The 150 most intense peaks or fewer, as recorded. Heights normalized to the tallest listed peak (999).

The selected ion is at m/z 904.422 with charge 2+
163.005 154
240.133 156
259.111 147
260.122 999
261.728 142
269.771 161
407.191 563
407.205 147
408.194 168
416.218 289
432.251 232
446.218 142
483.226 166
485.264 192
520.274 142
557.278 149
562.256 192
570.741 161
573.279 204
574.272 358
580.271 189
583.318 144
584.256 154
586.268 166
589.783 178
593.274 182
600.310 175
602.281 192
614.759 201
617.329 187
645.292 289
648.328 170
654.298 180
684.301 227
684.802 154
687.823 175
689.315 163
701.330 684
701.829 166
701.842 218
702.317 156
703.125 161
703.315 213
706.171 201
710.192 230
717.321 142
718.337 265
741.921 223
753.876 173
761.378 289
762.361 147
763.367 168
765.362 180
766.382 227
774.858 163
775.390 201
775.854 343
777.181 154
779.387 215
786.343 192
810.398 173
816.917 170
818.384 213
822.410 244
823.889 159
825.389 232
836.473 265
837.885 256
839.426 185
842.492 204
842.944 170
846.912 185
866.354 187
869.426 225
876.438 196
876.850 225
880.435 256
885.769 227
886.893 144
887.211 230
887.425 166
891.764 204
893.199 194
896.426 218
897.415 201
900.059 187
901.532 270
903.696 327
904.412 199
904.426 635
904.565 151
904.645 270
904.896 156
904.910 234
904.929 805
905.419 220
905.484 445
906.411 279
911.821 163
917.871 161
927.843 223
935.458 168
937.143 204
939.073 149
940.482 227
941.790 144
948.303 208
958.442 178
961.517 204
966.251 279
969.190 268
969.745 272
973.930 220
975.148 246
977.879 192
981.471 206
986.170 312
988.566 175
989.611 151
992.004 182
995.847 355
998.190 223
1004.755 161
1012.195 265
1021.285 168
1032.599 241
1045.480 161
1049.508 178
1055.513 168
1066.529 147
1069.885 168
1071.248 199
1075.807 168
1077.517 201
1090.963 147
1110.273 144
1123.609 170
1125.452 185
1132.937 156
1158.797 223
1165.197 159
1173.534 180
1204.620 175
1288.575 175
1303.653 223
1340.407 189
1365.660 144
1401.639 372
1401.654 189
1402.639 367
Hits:
- EKWEETELDQLFSGP: 0.99
Formula: C81H118N18O29
Matched intensity: 18%
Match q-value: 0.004
From protein: Tyrosine-protein kinase Mer (Mertk, Q60805)
Protein positions: 23-37
Organism: Mus musculus
Neutral mass: 1806.829 Da
Annotation: y3 (260.122), b11++ (701.330), prec++ (904.426), y4 (407.191), b14-H2O++ (837.885), b5-H2O (684.301), b13++ (818.384), y8 (876.438), b6-NH3 (786.343), b11 (1401.654), b10 (1288.575), y6 (648.328), y4 isotope (408.194), y7 (763.367), b11++ isotope (701.829), b12++ (774.858), b8 (1045.480), b2-H2O (240.133), b5 (702.317), y5 (520.274)

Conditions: The sample derives from Mus musculus. Sample conditions: material: plasma; extract: endogenous peptide extract. The samples were not digested with a protease. Instrument = timsTOF HT.